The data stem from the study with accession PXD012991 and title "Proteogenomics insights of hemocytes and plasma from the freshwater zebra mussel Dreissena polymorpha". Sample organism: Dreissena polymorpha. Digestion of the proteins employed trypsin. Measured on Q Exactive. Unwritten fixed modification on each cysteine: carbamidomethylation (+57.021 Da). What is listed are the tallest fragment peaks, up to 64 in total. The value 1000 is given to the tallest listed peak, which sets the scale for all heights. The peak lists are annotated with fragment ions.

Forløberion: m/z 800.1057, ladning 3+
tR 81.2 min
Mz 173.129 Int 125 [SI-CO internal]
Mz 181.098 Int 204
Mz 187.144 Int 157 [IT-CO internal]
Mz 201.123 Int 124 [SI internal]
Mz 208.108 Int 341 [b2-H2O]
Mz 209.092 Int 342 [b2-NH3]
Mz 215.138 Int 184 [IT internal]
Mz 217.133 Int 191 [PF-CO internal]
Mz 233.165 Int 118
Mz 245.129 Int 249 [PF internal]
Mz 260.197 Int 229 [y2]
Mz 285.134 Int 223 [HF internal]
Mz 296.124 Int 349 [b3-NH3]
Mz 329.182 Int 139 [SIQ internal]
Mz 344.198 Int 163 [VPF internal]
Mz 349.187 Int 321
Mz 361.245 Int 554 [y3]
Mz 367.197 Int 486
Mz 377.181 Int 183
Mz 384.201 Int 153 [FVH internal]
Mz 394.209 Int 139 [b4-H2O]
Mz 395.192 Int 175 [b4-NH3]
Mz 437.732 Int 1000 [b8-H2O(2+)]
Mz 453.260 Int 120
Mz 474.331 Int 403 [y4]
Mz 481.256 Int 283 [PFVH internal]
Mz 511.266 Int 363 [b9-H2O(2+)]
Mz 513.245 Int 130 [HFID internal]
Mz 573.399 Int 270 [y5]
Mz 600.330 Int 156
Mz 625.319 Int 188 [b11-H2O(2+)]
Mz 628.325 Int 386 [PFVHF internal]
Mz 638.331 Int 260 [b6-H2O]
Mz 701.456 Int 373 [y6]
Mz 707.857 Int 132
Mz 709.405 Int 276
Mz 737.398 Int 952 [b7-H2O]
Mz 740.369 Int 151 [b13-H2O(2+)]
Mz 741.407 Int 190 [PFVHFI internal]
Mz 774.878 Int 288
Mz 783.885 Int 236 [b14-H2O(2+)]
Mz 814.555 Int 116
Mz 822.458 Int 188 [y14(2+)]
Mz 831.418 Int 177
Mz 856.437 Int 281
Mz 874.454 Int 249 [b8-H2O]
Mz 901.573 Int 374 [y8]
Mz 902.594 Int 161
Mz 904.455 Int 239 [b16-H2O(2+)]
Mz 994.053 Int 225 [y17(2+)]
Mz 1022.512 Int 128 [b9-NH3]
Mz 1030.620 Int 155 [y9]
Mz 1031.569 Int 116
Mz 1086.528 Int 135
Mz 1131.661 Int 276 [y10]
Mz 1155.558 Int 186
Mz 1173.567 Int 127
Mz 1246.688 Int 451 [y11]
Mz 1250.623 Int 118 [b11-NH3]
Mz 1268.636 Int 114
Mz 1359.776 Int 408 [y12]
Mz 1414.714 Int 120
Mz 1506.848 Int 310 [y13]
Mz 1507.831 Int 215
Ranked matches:
  QPSVPFVHFIDTESIQVITIK - 99%
Chemical formula: C112H176N26O32; Monoisotopic mass: 2397.2944 Da; Error: +0.4 ppm; Intensity explained: 75%; Protein match: Galectin (DPMN_087445, A0A9D4KU84); Residues: 7-27; Observed mass: 2397.295 Da; Order taken from the database: Q1-V4, P5-V7, S14-I15, I20-K21